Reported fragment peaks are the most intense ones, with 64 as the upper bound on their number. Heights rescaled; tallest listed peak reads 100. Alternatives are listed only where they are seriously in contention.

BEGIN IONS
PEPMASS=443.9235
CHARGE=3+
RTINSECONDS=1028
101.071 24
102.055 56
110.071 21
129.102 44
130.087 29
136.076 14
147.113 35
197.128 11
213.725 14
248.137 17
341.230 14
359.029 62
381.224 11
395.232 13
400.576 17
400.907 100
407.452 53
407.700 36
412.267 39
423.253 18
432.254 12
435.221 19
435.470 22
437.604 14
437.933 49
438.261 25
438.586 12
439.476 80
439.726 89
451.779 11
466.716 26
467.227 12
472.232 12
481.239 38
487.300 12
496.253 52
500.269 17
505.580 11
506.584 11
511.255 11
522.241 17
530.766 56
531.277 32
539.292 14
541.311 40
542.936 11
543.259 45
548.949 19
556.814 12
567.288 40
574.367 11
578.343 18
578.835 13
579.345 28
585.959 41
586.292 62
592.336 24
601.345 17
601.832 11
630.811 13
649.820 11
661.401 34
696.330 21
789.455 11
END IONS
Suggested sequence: RIAAEQSSRLAK
Posterior probability: 0.90
Modified residues: none
Chemical formula: C55H100N20O18
Explained intensity: 23%
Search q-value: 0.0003
Order not shown by the fragments: R1-A3, S8-R9
Labelled peaks: imm(Q) at 101.071; imm(E) at 102.055; y1-H2O at 129.102; y1-NH3 at 130.087; y1 at 147.113; b3 at 341.230; y7²⁺ at 395.232; b4 at 412.267; b9²⁺ at 500.269; b5 at 541.311; b10²⁺ at 556.814; y5 at 574.367; b11²⁺ at 592.336; y6 at 661.401; y7 at 789.455

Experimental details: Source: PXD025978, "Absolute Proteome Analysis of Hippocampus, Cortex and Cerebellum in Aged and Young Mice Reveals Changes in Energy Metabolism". The analysed material came from Mus musculus. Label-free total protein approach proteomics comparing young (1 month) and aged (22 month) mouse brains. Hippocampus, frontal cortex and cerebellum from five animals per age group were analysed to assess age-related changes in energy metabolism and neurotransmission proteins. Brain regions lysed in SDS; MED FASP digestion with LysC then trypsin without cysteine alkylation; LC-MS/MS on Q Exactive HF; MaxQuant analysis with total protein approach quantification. Conditions of this sample: strain: C57BL/10J; extract: SDS lysate, MED FASP LysC and trypsin digest. Digestion: trypsin. MS/MS on Q Exactive HF, fragmentation by HCD.